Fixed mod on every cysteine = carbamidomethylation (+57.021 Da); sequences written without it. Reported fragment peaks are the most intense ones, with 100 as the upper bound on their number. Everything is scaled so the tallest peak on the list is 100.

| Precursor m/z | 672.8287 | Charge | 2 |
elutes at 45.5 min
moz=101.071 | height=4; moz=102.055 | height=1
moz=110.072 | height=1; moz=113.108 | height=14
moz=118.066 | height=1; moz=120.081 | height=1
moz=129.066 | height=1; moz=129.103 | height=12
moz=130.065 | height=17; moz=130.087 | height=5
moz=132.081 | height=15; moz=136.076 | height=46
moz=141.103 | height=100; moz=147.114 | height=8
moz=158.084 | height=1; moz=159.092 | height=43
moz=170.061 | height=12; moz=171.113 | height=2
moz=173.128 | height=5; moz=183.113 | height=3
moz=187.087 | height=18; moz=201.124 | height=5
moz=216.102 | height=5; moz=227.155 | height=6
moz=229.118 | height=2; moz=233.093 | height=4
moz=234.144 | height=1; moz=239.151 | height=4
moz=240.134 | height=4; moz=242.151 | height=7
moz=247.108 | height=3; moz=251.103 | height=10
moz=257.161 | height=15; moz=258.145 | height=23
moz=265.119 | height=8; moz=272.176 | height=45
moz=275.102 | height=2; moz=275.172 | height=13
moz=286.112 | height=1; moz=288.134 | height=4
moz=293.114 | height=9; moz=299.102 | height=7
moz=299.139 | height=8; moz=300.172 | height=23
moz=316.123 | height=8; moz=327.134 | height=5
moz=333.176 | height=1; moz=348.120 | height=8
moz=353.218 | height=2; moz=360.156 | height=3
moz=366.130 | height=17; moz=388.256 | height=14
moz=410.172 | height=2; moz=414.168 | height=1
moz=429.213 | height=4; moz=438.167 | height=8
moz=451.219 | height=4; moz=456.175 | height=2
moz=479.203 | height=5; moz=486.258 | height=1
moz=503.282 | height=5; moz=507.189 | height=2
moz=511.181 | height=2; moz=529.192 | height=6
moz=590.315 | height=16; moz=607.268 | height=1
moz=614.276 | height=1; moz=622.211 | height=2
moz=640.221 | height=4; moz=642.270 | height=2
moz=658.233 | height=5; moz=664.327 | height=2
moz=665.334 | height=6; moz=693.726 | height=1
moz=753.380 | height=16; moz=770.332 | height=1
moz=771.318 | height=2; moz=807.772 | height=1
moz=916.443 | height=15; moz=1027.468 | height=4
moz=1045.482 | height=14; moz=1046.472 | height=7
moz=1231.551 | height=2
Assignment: IWEYYSDIQK 99%
Modified residues: none; Calculated mass: 1343.6398 Da; Precursor mass error: +2.3 ppm; Intensity explained: 59%; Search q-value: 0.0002; Observed mass: 1343.643 Da; Order not shown by the fragments: none
Peak identities:
- 101.071: Imm-Q
- 102.055: Imm-E
- 129.103: y1-H2O
- 130.087: y1-NH3
- 136.076: Imm-Y
- 147.114: y1
- 159.092: Imm-W
- 201.124: int DI-CO
- 229.118: int DI
- 233.093: int YS-H2O
- 242.151: int IQ
- 251.103: int YS
- 257.161: y2-H2O
- 258.145: y2-NH3
- 265.119: int EY-CO
- 272.176: a2
- 275.102: int EY-H2O
- 275.172: y2
- 293.114: int EY
- 299.139: int YY-CO
- 300.172: b2
- 327.134: int YY
- 348.120: int YSD-H2O
- 366.130: int YSD
- 388.256: y3
- 414.168: int YYS
- 429.213: b3
- 438.167: int EYY-H2O
- 456.175: int EYY
- 486.258: y4-NH3
- 503.282: y4
- 529.192: int YYSD
- 590.315: y5
- 753.380: y6
- 916.443: y7
- 1027.468: y8-H2O
- 1045.482: y8
- 1231.551: y9

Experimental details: The digest was prepared with trypsin. Instrument = Q Exactive.